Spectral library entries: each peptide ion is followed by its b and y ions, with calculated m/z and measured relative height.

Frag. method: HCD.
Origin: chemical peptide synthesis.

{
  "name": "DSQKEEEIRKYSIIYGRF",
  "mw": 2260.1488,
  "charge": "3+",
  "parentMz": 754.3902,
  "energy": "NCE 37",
  "mz": [166.086, 203.066, 331.125, 379.209, 542.272, 588.262, 651.870, 655.356, 708.411, 768.440, 772.933, 837.454, 855.472, 901.975, 966.023, 1018.536, 1030.052, 1146.631],
  "rel": [186, 211, 53, 105, 309, 78, 116, 416, 711, 152, 319, 623, 350, 999, 600, 276, 69, 128],
  "annotation": ["y(1)", "b(2)", "b(3)", "y(3)", "y(4)", "b(5)", "y(10)++", "y(5)", "y(11)++", "y(6)", "y(12)++", "y(13)++", "y(7)", "y(14)++", "y(15)++", "y(8)", "y(16)++", "y(9)"]
}

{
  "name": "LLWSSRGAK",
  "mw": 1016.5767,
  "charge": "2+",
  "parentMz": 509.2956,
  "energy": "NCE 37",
  "mz": [147.113, 218.150, 227.175, 275.171, 303.172, 396.212, 413.255, 431.272, 452.754, 518.305, 587.319, 605.337, 743.420, 791.416, 800.441, 871.478, 904.500],
  "rel": [54, 11, 121, 36, 13, 164, 7, 16, 90, 109, 52, 665, 10, 999, 6, 10, 133],
  "annotation": ["y(1)", "y(2)", "b(2)", "y(3)", "y(6)++", "y(7)++", "b(3)", "y(4)", "y(8)++", "y(5)", "b(5)", "y(6)", "b(6)", "y(7)", "b(7)", "b(8)", "y(8)"]
}

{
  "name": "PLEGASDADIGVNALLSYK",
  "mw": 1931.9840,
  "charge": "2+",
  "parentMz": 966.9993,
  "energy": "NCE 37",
  "mz": [147.113, 211.144, 310.176, 340.187, 397.208, 468.245, 510.292, 623.376, 670.304, 694.413, 808.456, 856.368, 964.546, 1026.474, 1125.542],
  "rel": [503, 975, 406, 383, 999, 153, 401, 205, 236, 160, 233, 204, 365, 201, 140],
  "annotation": ["y(1)", "b(2)", "y(2)", "b(3)", "y(3)", "b(5)", "y(4)", "y(5)", "b(7)", "y(6)", "y(7)", "b(9)", "y(9)", "b(11)", "b(12)"]
}

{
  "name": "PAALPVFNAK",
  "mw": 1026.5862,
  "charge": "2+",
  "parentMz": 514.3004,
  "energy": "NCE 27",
  "mz": [147.113, 169.097, 240.134, 332.193, 353.218, 479.261, 675.382, 788.466, 859.504, 930.541],
  "rel": [95, 356, 556, 57, 341, 61, 999, 154, 311, 228],
  "annotation": ["y(1)", "b(2)", "b(3)", "y(3)", "b(4)", "y(4)", "y(6)", "y(7)", "y(8)", "y(9)"]
}

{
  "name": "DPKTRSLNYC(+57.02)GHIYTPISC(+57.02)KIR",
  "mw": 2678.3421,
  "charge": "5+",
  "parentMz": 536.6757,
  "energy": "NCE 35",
  "mz": [175.119, 208.653, 213.087, 288.203, 288.668, 332.184, 416.298, 437.252, 463.255, 477.226, 487.776, 514.921, 538.280, 569.308, 576.329, 602.958, 625.850, 663.361, 715.336, 776.445, 873.497],
  "rel": [955, 22, 98, 352, 149, 190, 270, 497, 64, 165, 175, 104, 55, 130, 362, 62, 76, 999, 134, 94, 176],
  "annotation": ["y(1)", "y(3)++", "b(2)", "y(2)", "y(4)++", "y(5)++", "y(3)", "y(7)++", "y(11)+++", "b(12)+++", "y(8)++", "b(13)+++", "b(9)++", "y(9)++", "y(4)", "b(15)+++", "y(10)++", "y(5)", "b(12)++", "y(6)", "y(7)"]
}

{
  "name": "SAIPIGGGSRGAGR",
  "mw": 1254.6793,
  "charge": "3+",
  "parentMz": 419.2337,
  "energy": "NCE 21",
  "mz": [159.076, 272.160, 359.191, 387.702, 444.244, 492.770, 549.312, 584.831],
  "rel": [32, 54, 4, 51, 34, 999, 57, 4],
  "annotation": ["b(2)", "b(3)", "y(8)++", "y(9)++", "y(10)++", "y(11)++", "y(12)++", "y(13)++"]
}

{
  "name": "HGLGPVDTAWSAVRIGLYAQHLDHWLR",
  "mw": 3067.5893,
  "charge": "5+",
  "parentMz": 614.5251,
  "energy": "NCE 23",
  "mz": [175.119, 195.088, 231.627, 281.161, 288.203, 308.172, 338.674, 365.193, 389.198, 420.230, 424.717, 462.246, 483.253, 488.759, 517.756, 541.291, 552.789, 561.314, 588.307, 593.325, 626.348, 650.027, 669.839, 676.341, 679.038, 698.369, 726.368, 726.381, 741.064, 754.891, 764.743, 777.389, 798.426, 836.768, 848.426, 869.791],
  "rel": [12, 7, 111, 78, 4, 15, 72, 259, 169, 5, 48, 24, 4, 14, 34, 5, 21, 162, 21, 22, 80, 164, 16, 164, 612, 9, 20, 20, 999, 12, 185, 78, 103, 132, 150, 10],
  "annotation": ["y(1)", "b(2)", "b(5)++", "b(6)++", "y(2)", "b(3)", "b(7)++", "b(4)", "b(8)++", "y(6)++", "b(9)++", "b(5)", "b(14)+++", "y(7)++", "b(10)++", "y(13)+++", "y(8)++", "b(6)", "y(9)++", "y(14)+++", "y(15)+++", "y(16)+++", "y(10)++", "b(7)", "y(17)+++", "b(20)+++", "y(5)", "y(11)++", "y(18)+++", "y(12)++", "y(19)+++", "b(8)", "y(20)+++", "y(21)+++", "b(9)", "y(22)+++"]
}

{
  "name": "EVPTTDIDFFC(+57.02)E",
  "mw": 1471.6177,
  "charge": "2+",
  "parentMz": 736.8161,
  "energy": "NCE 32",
  "mz": [148.060, 229.118, 308.091, 455.159, 528.266, 643.293, 756.377, 1018.473],
  "rel": [179, 121, 999, 112, 152, 521, 66, 60],
  "annotation": ["y(1)", "b(2)", "y(2)", "y(3)", "b(5)", "b(6)", "b(7)", "b(9)"]
}

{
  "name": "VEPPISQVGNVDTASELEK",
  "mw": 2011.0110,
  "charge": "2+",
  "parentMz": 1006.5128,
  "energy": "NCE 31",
  "mz": [147.113, 229.118, 276.155, 326.171, 389.239, 605.314, 623.340, 751.398, 777.399, 843.931, 892.457, 991.494, 1162.559, 1261.627, 1476.718, 1686.854, 1783.907],
  "rel": [17, 24, 18, 9, 28, 20, 9, 12, 33, 26, 999, 12, 72, 31, 37, 20, 11],
  "annotation": ["y(1)", "b(2)", "y(2)", "b(3)", "y(3)", "y(5)", "b(6)", "b(7)", "y(7)", "y(16)++", "y(17)++", "y(9)", "y(11)", "y(12)", "y(14)", "y(16)", "y(17)"]
}

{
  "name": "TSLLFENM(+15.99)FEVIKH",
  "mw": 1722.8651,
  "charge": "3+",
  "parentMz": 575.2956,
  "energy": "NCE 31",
  "mz": [156.077, 189.087, 248.666, 302.171, 313.187, 386.721, 397.256, 415.255, 460.239, 496.324, 517.260, 562.324, 581.782, 625.367, 655.316, 691.366, 711.858, 768.400, 772.435, 805.409, 811.916, 919.471, 952.444, 1033.514, 1162.556, 1228.555, 1309.625],
  "rel": [999, 566, 6, 277, 8, 26, 202, 64, 47, 157, 214, 9, 229, 147, 884, 16, 469, 191, 165, 17, 64, 51, 11, 126, 99, 6, 73],
  "annotation": ["y(1)", "b(2)", "y(4)++", "b(3)", "y(5)++", "y(6)++", "y(3)", "b(4)", "y(7)++", "y(4)", "y(8)++", "b(5)", "y(9)++", "y(5)", "y(10)++", "b(6)", "y(11)++", "y(12)++", "y(6)", "b(7)", "y(13)++", "y(7)", "b(8)", "y(8)", "y(9)", "b(10)", "y(10)"]
}

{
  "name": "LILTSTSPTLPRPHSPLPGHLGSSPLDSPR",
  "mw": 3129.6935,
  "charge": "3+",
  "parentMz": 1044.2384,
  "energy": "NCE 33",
  "mz": [175.119, 227.175, 272.172, 340.259, 359.204, 441.307, 583.302, 660.339, 684.367, 765.407, 771.400, 858.432, 915.453, 925.979, 1028.537, 1052.556, 1208.148, 1251.664, 1302.188, 1319.670, 1345.704, 1396.228, 1452.770],
  "rel": [120, 910, 88, 157, 999, 103, 47, 258, 109, 56, 61, 78, 300, 67, 176, 228, 381, 197, 137, 216, 159, 128, 92],
  "annotation": ["y(1)", "b(2)", "y(2)", "b(3)", "y(3)", "b(4)", "y(11)++", "y(13)++", "y(6)", "y(15)++", "y(7)", "y(8)", "y(9)", "y(18)++", "y(10)", "y(20)++", "y(23)++", "y(24)++", "y(25)++", "y(13)", "y(26)++", "y(27)++", "y(28)++"]
}

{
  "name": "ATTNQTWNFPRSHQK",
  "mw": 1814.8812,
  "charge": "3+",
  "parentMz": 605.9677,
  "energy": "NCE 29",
  "mz": [147.113, 173.092, 275.171, 450.246, 507.267, 516.241, 600.307, 650.831, 659.320, 714.860, 752.416, 771.366, 771.882, 822.406, 835.395, 1013.528, 1064.480],
  "rel": [729, 379, 143, 140, 249, 111, 914, 999, 108, 506, 178, 276, 663, 851, 143, 141, 146],
  "annotation": ["y(1)", "b(2)", "y(2)", "y(7)++", "y(8)++", "b(5)", "y(9)++", "y(10)++", "b(11)++", "y(11)++", "y(6)", "b(13)++", "y(12)++", "y(13)++", "b(14)++", "y(8)", "b(9)"]
}

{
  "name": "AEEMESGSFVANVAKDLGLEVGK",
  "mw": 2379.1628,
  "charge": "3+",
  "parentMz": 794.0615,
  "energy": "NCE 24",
  "mz": [147.113, 201.087, 204.134, 303.203, 330.130, 432.245, 461.170, 590.213, 602.351, 657.375, 677.245, 706.909, 823.959, 830.462, 852.470, 895.986, 958.557, 960.507, 1026.027, 1090.549],
  "rel": [69, 994, 99, 81, 867, 49, 219, 142, 92, 120, 68, 116, 96, 52, 513, 999, 41, 590, 323, 267],
  "annotation": ["y(1)", "b(2)", "y(2)", "y(3)", "b(3)", "y(4)", "b(4)", "b(5)", "y(6)", "y(13)++", "b(6)", "y(14)++", "y(16)++", "y(8)", "y(17)++", "y(18)++", "y(9)", "y(19)++", "y(20)++", "y(21)++"]
}